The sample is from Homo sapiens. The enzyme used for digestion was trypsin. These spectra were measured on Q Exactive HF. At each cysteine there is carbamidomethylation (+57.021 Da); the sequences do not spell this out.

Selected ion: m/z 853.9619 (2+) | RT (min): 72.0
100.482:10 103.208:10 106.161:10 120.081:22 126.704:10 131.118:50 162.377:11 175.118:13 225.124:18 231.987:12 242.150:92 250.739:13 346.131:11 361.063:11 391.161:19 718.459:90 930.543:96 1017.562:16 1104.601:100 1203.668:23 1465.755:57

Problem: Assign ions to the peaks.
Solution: 175.118 (y1) | 718.459 (y6) | 930.543 (y8) | 1017.562 (y9) | 1104.601 (y10) | 1203.668 (y11) | 1465.755 (y13) | 242.150 (b2) | 225.124 (b2-NH3) | 391.161 (QFD internal) | 120.081 (F immonium)

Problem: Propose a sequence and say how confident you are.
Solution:
* LQFDVSSPN(+0.98)GILLFR - almost certain, 98%

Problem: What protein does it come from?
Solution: Exportin-7 (XPO7, Q9UIA9), residues 786 to 800.